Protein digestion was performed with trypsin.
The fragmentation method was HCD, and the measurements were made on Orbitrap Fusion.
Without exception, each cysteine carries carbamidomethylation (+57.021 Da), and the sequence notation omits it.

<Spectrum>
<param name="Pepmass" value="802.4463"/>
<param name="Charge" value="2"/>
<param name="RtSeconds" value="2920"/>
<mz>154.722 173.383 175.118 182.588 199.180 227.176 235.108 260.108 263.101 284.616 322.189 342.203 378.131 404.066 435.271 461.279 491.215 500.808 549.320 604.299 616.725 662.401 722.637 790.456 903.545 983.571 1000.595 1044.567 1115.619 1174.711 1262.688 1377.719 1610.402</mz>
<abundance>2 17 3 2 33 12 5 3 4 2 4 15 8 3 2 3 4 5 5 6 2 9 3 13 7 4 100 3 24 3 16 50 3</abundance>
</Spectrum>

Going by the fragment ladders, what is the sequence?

Precursor m/z 802.4463 at 2+ works out to 1602.878 Da neutral mass.

y series, read from the C-terminus, starting from water plus a proton (19.018):
y1 175.118: +156.100 = R
y2 322.189: +147.071 = F
y3 435.271: +113.082 = L/I
y4 549.320: +114.049 = N
y5 662.401: +113.081 = L/I
y6 790.456: +128.055 = Q
y7 903.545: +113.089 = L/I
y8 1000.595: +97.050 = P
y9 1115.619: +115.024 = D
y10 1262.688: +147.069 = F
y11 1377.719: +115.031 = D
Gap between the last y ion and the whole peptide (MH+): 226.17 = a gap consistent with L/I + L/I

From the N-terminus, the b series, with one proton (1.007) as its origin:
b2 227.176: +226.169 = a gap consistent with L/I + L/I
b3 342.203: +115.027 = D
b5 604.299: +262.096 = maybe D + F, or M + M; order not shown

Partial sequence: [226.169]DFDPLQLNLFR. Leu and Ile weigh the same, so both are written L.

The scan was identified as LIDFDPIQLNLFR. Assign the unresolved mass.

- LI: calculated 226.168, observed 226.169
Its calculated mass is 1602.877 Da, and the precursor gives 1602.878.

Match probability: 0.99
Fragment ions:
m/z 175.118: y1
m/z 199.180: a2
m/z 227.176: b2
m/z 235.108: int(DF-CO)
m/z 263.101: int(DF)
m/z 322.189: y2
m/z 342.203: b3
m/z 378.131: int(DFD)
m/z 435.271: y3
m/z 491.215: int(IDFD)
m/z 500.808: y8++
m/z 549.320: y4
m/z 604.299: b5
m/z 662.401: y5
m/z 790.456: y6
m/z 903.545: y7
m/z 983.571: y8-NH3
m/z 1000.595: y8
m/z 1115.619: y9
m/z 1262.688: y10
m/z 1377.719: y11